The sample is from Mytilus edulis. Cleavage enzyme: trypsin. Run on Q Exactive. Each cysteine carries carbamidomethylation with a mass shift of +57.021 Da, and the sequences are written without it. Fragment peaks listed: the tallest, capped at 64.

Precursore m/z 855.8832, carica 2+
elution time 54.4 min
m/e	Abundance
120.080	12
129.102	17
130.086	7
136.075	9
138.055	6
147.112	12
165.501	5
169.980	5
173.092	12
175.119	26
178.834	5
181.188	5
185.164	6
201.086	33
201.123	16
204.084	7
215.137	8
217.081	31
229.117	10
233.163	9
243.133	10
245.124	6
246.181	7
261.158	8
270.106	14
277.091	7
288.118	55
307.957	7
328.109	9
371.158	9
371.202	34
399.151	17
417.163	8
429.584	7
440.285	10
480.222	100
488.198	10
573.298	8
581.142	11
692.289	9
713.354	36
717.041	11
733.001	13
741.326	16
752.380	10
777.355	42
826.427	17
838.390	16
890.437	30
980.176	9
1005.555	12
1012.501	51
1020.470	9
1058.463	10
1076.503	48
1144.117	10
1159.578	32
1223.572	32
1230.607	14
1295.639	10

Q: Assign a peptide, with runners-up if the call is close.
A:
1. AESEAFGELGM[Oxidation]TTHSK 0.99

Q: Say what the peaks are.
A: 120.08 (immonium F); 129.10 (y1-H2O); 130.09 (y1-NH3); 147.11 (y1); 173.09 (a2); 201.09 (b2); 270.11 (b3-H2O); 288.12 (b3); 371.20 (y3); 399.15 (b4-H2O); 417.16 (b4); 488.20 (b5); 573.30 (y5); 692.29 (b7); 713.35 (y7-CH4SO); 777.36 (y7); 890.44 (y8); 1012.50 (y10-CH4SO); 1076.50 (y10); 1159.58 (y11-CH4SO); 1223.57 (y11); 1230.61 (y12-CH4SO)

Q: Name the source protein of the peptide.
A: enoyl-CoA hydratase (MEDL_21747, A0A8S3RDS9), residues 323 to 338.

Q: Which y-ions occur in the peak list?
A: y1, y3, y5, y7, y8, y10 and y11.

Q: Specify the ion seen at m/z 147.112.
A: m/z 147.112 is labelled y1, which refers to the last residue (K), charge 1+.

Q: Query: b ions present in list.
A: b2, b3, b4, b5 and b7.